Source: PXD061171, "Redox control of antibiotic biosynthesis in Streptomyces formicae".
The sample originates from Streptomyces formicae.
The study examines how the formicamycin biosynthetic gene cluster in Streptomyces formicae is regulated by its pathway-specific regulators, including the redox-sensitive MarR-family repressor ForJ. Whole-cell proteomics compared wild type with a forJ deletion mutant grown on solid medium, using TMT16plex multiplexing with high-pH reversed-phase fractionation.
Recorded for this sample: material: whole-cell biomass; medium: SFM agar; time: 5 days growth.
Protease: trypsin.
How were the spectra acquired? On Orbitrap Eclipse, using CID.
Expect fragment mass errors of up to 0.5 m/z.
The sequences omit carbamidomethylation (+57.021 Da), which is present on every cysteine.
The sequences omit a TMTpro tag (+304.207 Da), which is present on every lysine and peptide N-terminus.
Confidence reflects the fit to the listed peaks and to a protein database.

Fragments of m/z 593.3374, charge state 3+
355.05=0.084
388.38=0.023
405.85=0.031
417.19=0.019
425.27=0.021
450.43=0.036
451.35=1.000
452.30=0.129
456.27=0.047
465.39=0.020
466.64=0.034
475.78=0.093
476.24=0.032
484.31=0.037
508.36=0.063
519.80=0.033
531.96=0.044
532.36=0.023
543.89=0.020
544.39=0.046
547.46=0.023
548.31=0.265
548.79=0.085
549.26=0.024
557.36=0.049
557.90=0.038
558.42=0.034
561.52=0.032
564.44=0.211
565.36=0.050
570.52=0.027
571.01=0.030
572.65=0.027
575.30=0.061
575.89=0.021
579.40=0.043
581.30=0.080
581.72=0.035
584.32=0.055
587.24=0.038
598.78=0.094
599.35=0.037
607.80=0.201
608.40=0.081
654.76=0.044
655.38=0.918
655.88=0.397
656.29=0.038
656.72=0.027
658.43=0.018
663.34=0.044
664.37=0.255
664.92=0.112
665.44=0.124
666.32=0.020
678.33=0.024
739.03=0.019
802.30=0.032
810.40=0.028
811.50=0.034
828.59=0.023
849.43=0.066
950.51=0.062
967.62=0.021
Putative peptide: DATAWTYTLK [confident, 99%]
Mods: only the fixed ones; Monoisotopic mass: 1776.9907 Da; Mass error: -0.2 ppm; Share of listed intensity explained: 62%; Cleavages seen: 6 of 9; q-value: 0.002; Protein's organism: Streptomyces formicae; Order not fixed by the main ion series: D1-A4
Labelled peaks:
355.05=0.084 "none"
388.38=0.023 "none"
405.85=0.031 "none"
417.19=0.019 "none"
425.27=0.021 "b5^2"
450.43=0.036 "none"
451.35=1.000 "y1"
452.30=0.129 "y1+i"
456.27=0.047 "none"
465.39=0.020 "none"
466.64=0.034 "none"
475.78=0.093 "b6^2"
476.24=0.032 "none"
484.31=0.037 "none"
508.36=0.063 "none"
519.80=0.033 "none"
531.96=0.044 "none"
532.36=0.023 "none"
543.89=0.020 "none"
544.39=0.046 "none"
547.46=0.023 "none"
548.31=0.265 "b7-H2O^2"
548.79=0.085 "none"
549.26=0.024 "none"
557.36=0.049 "none"
557.90=0.038 "none"
558.42=0.034 "none"
561.52=0.032 "none"
564.44=0.211 "y2"
565.36=0.050 "y2+i"
570.52=0.027 "none"
571.01=0.030 "none"
572.65=0.027 "none"
575.30=0.061 "none"
575.89=0.021 "none"
579.40=0.043 "none"
581.30=0.080 "none"
581.72=0.035 "none"
584.32=0.055 "none"
587.24=0.038 "none"
598.78=0.094 "b8-H2O^2"
599.35=0.037 "none"
607.80=0.201 "b8^2"
608.40=0.081 "none"
654.76=0.044 "none"
655.38=0.918 "b9-H2O^2"
655.88=0.397 "none"
656.29=0.038 "none"
656.72=0.027 "none"
658.43=0.018 "none"
663.34=0.044 "b4"
664.37=0.255 "b9^2"
664.92=0.112 "none"
665.44=0.124 "y3"
666.32=0.020 "y3+i"
678.33=0.024 "none"
739.03=0.019 "none"
802.30=0.032 "none"
810.40=0.028 "none"
811.50=0.034 "y4-NH3"
828.59=0.023 "y4"
849.43=0.066 "b5"
950.51=0.062 "b6"
967.62=0.021 "none"